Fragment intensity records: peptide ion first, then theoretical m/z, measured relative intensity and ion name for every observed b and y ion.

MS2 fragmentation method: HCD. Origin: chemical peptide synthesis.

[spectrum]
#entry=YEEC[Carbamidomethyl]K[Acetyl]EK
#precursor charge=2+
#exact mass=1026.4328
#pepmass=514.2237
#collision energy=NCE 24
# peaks
[147.113, 100] y1
[276.155, 60] y2
[293.113, 560] b2
[368.171, 20] y5++
[422.156, 70] b3
[446.261, 70] y3
[606.292, 200] y4
[735.334, 1000] y5
[864.377, 320] y6

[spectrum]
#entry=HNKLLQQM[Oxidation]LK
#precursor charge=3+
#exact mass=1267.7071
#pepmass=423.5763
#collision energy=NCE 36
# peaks
[147.113, 740] y1
[247.148, 280] b4++
[252.109, 1000] b2
[260.197, 180] y2
[303.690, 80] b5++
[367.719, 90] b6++
[380.204, 470] b3
[407.232, 230] y3
[431.748, 90] b7++
[493.288, 260] b4
[535.291, 90] y4
[606.372, 60] b5
[663.349, 70] y5
[734.431, 90] b6
[776.433, 70] y6
[889.518, 60] y7

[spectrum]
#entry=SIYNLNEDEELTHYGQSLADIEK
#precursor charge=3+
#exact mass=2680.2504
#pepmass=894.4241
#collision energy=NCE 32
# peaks
[147.113, 480] y1
[201.123, 1000] b2
[276.155, 520] y2
[364.187, 260] b3
[389.239, 480] y3
[478.230, 130] b4
[504.266, 410] y4
[575.304, 420] y5
[591.314, 200] b5
[630.815, 200] y11++
[681.338, 120] y12++
[688.388, 140] y6
[737.880, 100] y13++
[775.420, 320] y7
[802.402, 140] y14++
[866.923, 200] y15++
[924.437, 390] y16++
[960.500, 680] y9
[988.958, 220] y17++
[1045.979, 730] y18++
[1102.521, 430] y19++
[1123.563, 560] y10
[1159.543, 220] y20++
[1241.074, 210] y21++
[1260.622, 430] y11
[1361.670, 390] y12
[1474.754, 150] y13
[1732.839, 80] y15

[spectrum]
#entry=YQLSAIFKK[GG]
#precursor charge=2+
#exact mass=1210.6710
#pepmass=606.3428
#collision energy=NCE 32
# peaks
[261.156, 180] y1
[292.129, 1000] b2
[389.251, 390] y2
[405.213, 100] b3
[492.245, 10] b4
[536.319, 480] y3
[563.282, 20] b5
[649.403, 200] y4
[720.440, 210] y5
[807.472, 570] y6
[920.556, 720] y7
[1048.615, 20] y8